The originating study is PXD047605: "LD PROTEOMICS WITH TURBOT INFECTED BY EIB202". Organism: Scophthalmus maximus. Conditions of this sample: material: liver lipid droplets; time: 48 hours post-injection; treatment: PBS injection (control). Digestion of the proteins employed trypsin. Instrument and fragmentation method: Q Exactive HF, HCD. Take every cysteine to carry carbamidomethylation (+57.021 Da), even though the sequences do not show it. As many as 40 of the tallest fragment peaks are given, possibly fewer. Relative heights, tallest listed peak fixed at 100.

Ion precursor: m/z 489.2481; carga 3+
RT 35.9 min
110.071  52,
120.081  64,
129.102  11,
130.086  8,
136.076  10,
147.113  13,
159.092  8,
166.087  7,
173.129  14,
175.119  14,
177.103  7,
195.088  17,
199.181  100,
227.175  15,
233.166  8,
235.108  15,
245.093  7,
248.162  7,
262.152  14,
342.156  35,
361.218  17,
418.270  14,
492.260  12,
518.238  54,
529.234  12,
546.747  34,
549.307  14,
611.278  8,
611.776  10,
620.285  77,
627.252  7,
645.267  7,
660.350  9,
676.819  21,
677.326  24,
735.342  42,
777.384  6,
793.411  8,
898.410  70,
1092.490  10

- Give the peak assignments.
  175.119 y1 +R, 262.152 y2 +S, 361.218 y3 +V, 492.260 y4 +M, 735.342 y6 +DQ, 898.410 y7 +Y, 518.238 y8^2 +H, 1092.490 y9 +G, 546.747 y9^2, 620.285 y10^2 +F, 676.819 y11^2 +L, 227.175 b2 +LL, 611.278 y10-H2O^2, 611.776 y10-NH3^2, 199.181 a2, 195.088 GH internal, 342.156 FGH internal, 110.071 immonium H, 120.081 immonium F, 136.076 immonium Y, 677.326 y11^2 13C

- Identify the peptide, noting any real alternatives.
  1. LLFGHYDQMVSR (0.99)

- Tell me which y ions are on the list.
  y1, y2, y3, y4, y6, y7, y8, y9, y10 and y11.